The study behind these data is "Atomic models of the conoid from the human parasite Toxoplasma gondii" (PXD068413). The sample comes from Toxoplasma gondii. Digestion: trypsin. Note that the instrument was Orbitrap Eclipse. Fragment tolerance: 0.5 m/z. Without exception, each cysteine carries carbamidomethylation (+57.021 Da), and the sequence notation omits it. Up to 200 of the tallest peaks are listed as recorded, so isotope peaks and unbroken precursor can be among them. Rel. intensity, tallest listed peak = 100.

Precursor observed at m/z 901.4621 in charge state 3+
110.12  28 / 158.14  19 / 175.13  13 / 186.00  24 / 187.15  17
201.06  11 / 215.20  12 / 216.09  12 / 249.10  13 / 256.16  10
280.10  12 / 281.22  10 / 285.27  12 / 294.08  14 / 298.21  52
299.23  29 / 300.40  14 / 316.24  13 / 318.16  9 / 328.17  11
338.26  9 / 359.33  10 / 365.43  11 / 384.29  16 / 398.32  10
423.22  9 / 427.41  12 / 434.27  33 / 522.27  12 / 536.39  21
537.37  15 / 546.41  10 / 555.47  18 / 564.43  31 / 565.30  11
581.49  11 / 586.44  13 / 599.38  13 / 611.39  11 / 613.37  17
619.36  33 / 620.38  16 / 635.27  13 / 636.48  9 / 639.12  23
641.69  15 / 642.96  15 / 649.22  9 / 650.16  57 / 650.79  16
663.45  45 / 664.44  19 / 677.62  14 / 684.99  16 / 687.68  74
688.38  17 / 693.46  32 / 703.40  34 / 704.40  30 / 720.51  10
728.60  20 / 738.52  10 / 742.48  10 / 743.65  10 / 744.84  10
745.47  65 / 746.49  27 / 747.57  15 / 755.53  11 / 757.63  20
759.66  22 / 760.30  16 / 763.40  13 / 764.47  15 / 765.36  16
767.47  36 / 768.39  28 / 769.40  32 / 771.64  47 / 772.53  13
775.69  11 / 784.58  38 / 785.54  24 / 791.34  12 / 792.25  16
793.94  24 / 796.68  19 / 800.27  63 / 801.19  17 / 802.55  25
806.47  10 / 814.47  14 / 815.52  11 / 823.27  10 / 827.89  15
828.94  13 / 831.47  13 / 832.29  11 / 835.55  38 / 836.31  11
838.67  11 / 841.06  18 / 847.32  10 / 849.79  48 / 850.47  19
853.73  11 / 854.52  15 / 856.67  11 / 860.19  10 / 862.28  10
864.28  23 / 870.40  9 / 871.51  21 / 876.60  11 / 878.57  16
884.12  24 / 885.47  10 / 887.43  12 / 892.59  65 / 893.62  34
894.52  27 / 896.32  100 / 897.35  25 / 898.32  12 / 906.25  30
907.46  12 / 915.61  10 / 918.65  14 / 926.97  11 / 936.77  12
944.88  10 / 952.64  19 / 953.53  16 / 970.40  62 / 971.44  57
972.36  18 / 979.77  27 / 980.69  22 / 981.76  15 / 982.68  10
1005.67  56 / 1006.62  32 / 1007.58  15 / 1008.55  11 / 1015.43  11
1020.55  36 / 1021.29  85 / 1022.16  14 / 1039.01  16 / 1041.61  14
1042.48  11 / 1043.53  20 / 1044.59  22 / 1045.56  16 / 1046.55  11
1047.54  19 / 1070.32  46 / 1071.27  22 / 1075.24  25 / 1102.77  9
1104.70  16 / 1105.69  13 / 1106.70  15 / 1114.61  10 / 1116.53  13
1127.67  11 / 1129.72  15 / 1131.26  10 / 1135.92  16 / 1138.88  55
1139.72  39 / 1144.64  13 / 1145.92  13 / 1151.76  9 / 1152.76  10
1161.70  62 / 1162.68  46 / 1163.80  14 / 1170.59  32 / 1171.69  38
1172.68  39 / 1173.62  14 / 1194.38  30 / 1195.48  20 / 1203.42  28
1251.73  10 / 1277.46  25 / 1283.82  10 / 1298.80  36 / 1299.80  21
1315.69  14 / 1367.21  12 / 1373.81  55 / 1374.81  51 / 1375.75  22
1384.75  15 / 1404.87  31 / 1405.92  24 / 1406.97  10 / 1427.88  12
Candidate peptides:
#1 NALQHVTPETALEHGVLFPVDVCR (99%)
Monoisotopic mass: 2701.3646 Da; Precursor mass error: -0.1 ppm; Matched intensity: 28%; Order not shown by the fragments: N1-Q4, P8-T10, A11-L12, P19-D21, V22-C23
Annotated peaks: 110.12 = immonium H; 158.14 = a2 or y1-NH3; 175.13 = y1; 318.16 = y2-NH3; 427.41 = b4; 434.27 = y3; 546.41 = b5-H2O or b10(2+); 564.43 = b5; 565.30 = b5 M+1; 650.16 = y11(2+); 663.45 = b6; 664.44 = b6 M+1; 745.47 = y6; 764.47 = b7; 771.64 = b14(2+); 800.27 = b15(2+); 806.47 = y14(2+); 849.79 = b16(2+); 892.59 = y7; 893.62 = y7 M+1; 906.25 = b17(2+); 970.40 = y17(2+); 979.77 = b18(2+); 1005.67 = y8; 1006.62 = y8 M+1; 1020.55 = y18(2+); 1070.32 = y19(2+); 1104.70 = y9; 1105.69 = y9 M+1; 1138.88 = y20(2+); 1144.64 = b11-H2O or y10-NH3; 1161.70 = y10; 1298.80 = y11; 1299.80 = y11 M+1; 1404.87 = b13; 1405.92 = b13 M+1; 1427.88 = y12